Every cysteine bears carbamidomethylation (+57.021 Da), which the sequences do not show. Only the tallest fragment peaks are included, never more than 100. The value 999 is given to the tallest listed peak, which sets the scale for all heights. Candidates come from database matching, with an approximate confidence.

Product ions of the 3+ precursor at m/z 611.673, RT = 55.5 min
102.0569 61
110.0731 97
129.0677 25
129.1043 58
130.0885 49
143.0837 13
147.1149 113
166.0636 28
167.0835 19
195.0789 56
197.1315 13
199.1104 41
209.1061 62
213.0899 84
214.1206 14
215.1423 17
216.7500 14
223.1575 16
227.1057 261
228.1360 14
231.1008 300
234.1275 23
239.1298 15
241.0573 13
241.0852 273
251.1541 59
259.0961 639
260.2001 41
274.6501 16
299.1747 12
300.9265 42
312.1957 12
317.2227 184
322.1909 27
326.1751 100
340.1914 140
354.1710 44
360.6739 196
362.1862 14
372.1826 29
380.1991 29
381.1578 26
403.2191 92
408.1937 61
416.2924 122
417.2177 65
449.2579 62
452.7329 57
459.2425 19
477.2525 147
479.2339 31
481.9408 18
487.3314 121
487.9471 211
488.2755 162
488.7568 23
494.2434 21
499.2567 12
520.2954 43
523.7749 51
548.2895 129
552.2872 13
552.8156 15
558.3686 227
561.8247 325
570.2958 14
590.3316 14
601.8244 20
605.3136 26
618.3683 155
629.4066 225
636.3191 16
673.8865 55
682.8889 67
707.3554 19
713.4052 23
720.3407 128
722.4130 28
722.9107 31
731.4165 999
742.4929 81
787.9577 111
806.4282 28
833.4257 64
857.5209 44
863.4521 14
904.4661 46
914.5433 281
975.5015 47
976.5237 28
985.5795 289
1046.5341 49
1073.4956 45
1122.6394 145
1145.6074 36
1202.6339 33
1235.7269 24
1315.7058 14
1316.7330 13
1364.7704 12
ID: EEIPEIHAGDIAAAVGLK (99%)
Chemical formula: C81H133N21O27
Bond coverage: 16 of 17
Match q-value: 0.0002
Organism: Brochothrix thermosphacta
Observed mass: 1831.997 Da
Labelled peaks:
- 147.1149: y1
- 260.2001: y2
- 317.2227: y3
- 416.2924: y4
- 487.3314: y5
- 558.3686: y6
- 629.4066: y7
- 742.4929: y8
- 857.5209: y9
- 914.5433: y10
- 985.5795: y11
- 1122.6394: y12
- 561.8247: y12++
- 1235.7269: y13
- 618.3683: y13++
- 1364.7704: y14
- 682.8889: y14++
- 731.4165: y15++
- 487.9471: y15+++
- 787.9577: y16++
- 259.0961: b2
- 372.1826: b3
- 129.1043: y1-H2O
- 130.0885: y1-NH3
- 449.2579: y10-NH3++
- 552.8156: y12-H2O++
- 673.8865: y14-H2O++
- 722.4130: y15-H2O++
- 241.0852: b2-H2O
- 354.1710: b3-H2O
- 1073.4956: b10-H2O
- 102.0569: a1
- 231.1008: a2
- 129.0677: AG internal
- 143.0837: AA internal
- 199.1104: PE-CO internal
- 209.1061: HA internal
- 214.1206: AAA internal
- 223.1575: IH-CO internal
- 227.1057: PE internal
- 228.1360: AVG internal
- 251.1541: IH internal
- 299.1747: AAVG internal
- 322.1909: IHA internal
- 340.1914: EIP internal
- 362.1862: EIH-H2O internal
- 380.1991: EIH internal
- 381.1578: HAGD internal
- 477.2525: PEIH internal
- 548.2895: PEIHA internal
- 605.3136: PEIHAG internal
- 110.0731: immonium H
- 722.9107: y15-H2O++ isotope

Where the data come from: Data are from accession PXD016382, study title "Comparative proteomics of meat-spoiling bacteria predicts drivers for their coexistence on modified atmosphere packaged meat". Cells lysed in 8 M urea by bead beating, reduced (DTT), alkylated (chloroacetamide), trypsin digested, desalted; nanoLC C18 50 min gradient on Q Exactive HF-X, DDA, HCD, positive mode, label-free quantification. The sample: material: bacterial cells; medium: meat simulation medium; time: exponential growth phase. Enzyme: trypsin. Mass spectrometer Q Exactive HF-X, fragmentation HCD.